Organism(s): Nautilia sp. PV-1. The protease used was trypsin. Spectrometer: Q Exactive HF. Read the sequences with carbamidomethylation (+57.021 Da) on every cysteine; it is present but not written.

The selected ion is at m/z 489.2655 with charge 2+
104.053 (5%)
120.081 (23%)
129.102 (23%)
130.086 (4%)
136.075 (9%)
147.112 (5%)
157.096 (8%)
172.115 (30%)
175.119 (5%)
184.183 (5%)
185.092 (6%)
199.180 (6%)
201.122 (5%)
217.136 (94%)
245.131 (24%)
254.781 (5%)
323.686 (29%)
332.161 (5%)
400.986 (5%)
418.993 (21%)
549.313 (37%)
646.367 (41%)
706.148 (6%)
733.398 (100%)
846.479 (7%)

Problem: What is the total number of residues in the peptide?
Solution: 9 residues.

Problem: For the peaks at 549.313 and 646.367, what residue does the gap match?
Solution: The gap equals 97.054 and corresponds to proline (P), which has a residue mass of 97.053.

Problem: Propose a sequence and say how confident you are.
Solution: MISPGAVFR (almost certain)

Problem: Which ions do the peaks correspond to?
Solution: 104.053 [immonium M]; 120.081 [immonium F]; 157.096 [internal SP-CO]; 175.119 [y1]; 185.092 [internal SP]; 201.122 [internal IS]; 217.136 [a2]; 245.131 [b2]; 323.686 [y6++]; 332.161 [b3]; 549.313 [y5]; 646.367 [y6]; 733.398 [y7]; 846.479 [y8]